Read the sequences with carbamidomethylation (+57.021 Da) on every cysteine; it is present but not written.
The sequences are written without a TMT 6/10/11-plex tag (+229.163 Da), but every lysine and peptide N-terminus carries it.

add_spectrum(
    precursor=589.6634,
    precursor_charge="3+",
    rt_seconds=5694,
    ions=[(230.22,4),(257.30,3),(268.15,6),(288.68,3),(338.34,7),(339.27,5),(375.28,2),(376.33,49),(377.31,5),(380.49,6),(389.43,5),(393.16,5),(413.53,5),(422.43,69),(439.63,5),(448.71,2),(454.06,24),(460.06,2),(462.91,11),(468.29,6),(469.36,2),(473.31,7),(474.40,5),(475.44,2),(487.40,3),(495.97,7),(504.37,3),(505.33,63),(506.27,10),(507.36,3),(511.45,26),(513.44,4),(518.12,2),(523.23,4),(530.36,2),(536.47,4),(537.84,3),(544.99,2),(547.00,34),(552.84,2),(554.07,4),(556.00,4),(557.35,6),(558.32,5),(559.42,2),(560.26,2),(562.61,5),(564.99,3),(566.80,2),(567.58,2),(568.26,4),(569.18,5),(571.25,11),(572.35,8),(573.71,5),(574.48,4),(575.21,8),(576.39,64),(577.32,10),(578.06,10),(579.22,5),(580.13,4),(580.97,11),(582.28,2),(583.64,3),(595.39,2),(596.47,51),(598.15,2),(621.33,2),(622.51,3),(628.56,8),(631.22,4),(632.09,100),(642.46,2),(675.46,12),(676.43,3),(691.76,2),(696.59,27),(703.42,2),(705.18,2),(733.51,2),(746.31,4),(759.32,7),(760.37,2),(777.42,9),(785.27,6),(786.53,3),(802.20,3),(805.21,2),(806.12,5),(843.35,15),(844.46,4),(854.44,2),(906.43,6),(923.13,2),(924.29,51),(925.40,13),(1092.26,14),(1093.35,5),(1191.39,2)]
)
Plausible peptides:
1) IGM(+15.99)ETFPAVAEK (confidence 99%)
PTMs: oxidation on M3; Molecular formula: C74[13C]8H133N15[15N]2O23S; Calculated mass: 1765.9690 Da; Mass error: -0.4 ppm; Cleavages seen: 7 of 11; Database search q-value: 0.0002; Source protein: Telomerase-binding protein EST1A (SMG6, Q86US8); Residues: 907-918; Protein's organism: Homo sapiens; Measured neutral mass: 1765.968 Da
Fragment ions:
| m/z | ion |
|---|---|
| 376.33 | y1 |
| 377.31 | y1 isotope |
| 422.43 | y6^2 |
| 462.91 | b6^2 |
| 495.97 | y7^2 |
| 505.33 | y2 |
| 506.27 | y2 isotope |
| 511.45 | b7^2 |
| 547.00 | b8^2 |
| 576.39 | y3 |
| 577.32 | y3 isotope |
| 596.47 | b9^2 |
| 632.09 | b10^2 |
| 675.46 | y4 |
| 696.59 | b11^2 |
| 777.42 | b5 |
| 906.43 | b6-H2O |

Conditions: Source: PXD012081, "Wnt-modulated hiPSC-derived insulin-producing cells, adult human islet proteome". Taxon: Homo sapiens. Sample conditions: run type: fraction series; material: hiPSC-derived pancreatic endocrine cells and adult pancreatic islets (mixed in TMT pool); extract: basic pH reversed-phase peptide fraction. Enzyme used for proteolysis: trypsin. Spectra from Orbitrap Fusion, fragmentation method CID. Fragment tolerance: 0.5 m/z.